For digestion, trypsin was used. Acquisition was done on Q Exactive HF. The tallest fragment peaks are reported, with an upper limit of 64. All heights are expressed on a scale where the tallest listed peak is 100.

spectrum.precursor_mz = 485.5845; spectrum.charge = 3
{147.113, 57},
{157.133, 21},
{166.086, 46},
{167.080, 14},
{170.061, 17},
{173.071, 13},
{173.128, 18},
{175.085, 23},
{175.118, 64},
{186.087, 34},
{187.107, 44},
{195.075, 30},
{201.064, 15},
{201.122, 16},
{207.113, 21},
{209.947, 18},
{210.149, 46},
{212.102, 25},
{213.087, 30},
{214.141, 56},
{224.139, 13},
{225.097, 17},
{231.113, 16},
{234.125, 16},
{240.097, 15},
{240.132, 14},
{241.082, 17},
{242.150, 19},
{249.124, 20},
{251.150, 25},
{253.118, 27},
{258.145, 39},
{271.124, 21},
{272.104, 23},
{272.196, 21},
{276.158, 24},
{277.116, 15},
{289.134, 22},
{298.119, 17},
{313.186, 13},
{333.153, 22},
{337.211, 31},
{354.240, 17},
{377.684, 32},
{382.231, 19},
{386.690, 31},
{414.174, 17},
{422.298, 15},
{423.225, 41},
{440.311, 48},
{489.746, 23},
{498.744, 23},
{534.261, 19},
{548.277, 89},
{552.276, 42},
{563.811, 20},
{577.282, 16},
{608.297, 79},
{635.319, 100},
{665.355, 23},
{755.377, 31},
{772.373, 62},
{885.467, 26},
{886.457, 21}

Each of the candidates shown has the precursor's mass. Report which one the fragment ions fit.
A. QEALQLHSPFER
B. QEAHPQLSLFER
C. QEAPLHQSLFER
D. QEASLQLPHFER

Choose A, QEALQLHSPFER. Matching b and y ions: 7 for A, 2 for B, 2 for C and 2 for D.

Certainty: 0.99
Peak identities:
- y1, 175.118
- y4, 548.277
- y5, 635.319
- y6, 772.373
- y6^2+, 386.690
- y7, 885.467
- y9^2+, 563.811
- y6-18^2+, 377.684
- y8-17^2+, 498.744
- b2-18, 240.097
- b2-17, 241.082
- b5-18, 552.276
- b6-18, 665.355
- int ALQ, 313.186